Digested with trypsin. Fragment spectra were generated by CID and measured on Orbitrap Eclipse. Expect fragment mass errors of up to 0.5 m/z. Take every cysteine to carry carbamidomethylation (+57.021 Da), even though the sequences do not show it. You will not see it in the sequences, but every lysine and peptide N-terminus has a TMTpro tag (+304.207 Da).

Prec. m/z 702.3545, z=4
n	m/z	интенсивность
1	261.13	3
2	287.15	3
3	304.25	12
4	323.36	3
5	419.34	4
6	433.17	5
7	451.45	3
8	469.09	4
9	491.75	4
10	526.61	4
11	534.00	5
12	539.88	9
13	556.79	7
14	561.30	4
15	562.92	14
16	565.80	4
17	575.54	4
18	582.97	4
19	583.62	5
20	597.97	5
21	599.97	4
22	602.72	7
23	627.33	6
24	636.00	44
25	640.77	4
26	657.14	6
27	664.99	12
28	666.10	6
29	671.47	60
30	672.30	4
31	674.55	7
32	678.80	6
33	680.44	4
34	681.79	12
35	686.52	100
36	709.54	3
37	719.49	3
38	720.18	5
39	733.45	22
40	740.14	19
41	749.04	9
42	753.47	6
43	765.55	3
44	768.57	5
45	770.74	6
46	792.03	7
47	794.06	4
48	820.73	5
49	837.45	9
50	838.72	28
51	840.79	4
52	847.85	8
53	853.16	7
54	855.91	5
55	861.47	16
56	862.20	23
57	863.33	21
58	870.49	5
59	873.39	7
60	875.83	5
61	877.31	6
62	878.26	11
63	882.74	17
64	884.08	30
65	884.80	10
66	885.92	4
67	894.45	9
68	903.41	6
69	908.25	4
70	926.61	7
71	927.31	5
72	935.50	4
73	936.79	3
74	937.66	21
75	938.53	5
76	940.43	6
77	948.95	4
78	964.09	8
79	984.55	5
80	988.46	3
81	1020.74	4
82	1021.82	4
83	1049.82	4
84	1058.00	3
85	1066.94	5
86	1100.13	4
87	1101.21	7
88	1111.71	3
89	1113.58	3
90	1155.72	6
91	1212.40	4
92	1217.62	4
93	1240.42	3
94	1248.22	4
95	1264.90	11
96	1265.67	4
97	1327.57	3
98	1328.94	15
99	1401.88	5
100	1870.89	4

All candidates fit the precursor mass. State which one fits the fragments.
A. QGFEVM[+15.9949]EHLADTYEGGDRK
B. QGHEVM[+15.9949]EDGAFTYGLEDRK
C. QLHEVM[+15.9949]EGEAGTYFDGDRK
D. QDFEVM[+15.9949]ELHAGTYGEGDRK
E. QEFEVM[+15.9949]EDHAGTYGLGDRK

E (QEFEVM[+15.9949]EDHAGTYGLGDRK). Compare the matched b and y ions: 6 for A, 13 for B, 10 for C, 7 for D and 22 for E.

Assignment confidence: firm, 99%
Annotated peaks:
y2++: 304.25
y1: 451.45
y9++: 636.00
b8++: 664.99
y10++: 671.47
a3: 681.79
b3: 709.54
b9++: 733.45
y11++: 740.14
b4-H2O: 820.73
b4: 838.72
y13++: 862.20
b5: 937.66
b5 isotope: 938.53
y16++: 1049.82
b8: 1328.94